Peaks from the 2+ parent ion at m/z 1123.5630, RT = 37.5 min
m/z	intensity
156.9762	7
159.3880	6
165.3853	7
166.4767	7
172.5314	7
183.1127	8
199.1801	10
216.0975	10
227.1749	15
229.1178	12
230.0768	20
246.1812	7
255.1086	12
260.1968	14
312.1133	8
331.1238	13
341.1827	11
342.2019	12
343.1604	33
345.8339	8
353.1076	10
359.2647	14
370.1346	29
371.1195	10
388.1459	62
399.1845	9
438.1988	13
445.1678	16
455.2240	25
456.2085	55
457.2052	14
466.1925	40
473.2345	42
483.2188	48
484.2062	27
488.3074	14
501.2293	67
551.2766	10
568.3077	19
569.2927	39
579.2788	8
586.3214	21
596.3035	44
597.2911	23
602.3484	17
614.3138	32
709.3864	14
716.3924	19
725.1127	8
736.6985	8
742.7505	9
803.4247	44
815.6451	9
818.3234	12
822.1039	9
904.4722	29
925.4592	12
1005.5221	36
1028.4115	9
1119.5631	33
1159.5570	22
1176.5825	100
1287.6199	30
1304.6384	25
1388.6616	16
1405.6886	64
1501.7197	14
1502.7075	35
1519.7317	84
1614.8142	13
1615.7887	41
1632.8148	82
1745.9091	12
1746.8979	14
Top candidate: GTNDLILNTQGNTTSNNEVLK
Confidence: confident
Mass error: -3.2 ppm | Matched intensity: 79% | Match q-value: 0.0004 | Measured neutral mass: 2245.111 Da | Termini: one end was not made by the enzyme | Order not shown by the fragments: G1-D4, L20-K21
Marked peaks: 260.1968 y2 | 359.2647 y3 | 488.3074 y4 | 602.3484 y5 | 716.3924 y6 | 803.4247 y7 | 904.4722 y8 | 1005.5221 y9 | 1119.5631 y10 | 1176.5825 y11 | 1304.6384 y12 | 1405.6886 y13 | 1519.7317 y14 | 1632.8148 y15 | 1745.9091 y16 | 388.1459 b4 | 501.2293 b5 | 614.3138 b6 | 551.2766 y10-H2O 2+ | 1159.5570 y11-NH3 | 1287.6199 y12-NH3 | 1388.6616 y13-NH3 | 1501.7197 y14-H2O | 1502.7075 y14-NH3 | 1614.8142 y15-H2O | 1615.7887 y15-NH3 | 255.1086 b3-H2O | 370.1346 b4-H2O | 371.1195 b4-NH3 | 483.2188 b5-H2O | 484.2062 b5-NH3 | 596.3035 b6-H2O | 597.2911 b6-NH3 | 709.3864 b7-H2O | 925.4592 b9-NH3 | 473.2345 a5 | 586.3214 a6 | 199.1801 int. LI-CO | 216.0975 int. TN | 227.1749 int. LI | 229.1178 int. DL | 230.0768 int. ND | 331.1238 int. TND | 342.2019 int. DLI | 343.1604 int. NDL | 445.1678 int. SNNE | 457.2052 int. NNEV | 1746.8979 y16 13C

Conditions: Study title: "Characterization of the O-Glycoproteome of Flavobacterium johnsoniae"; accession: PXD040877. Derived from Flavobacterium johnsoniae UW101. Experimental condition: strain: UW101; extract: SDS-PAGE gel bands, trypsin digest. The protease used was trypsin. Tandem mass spectra were obtained on Orbitrap Fusion Lumos.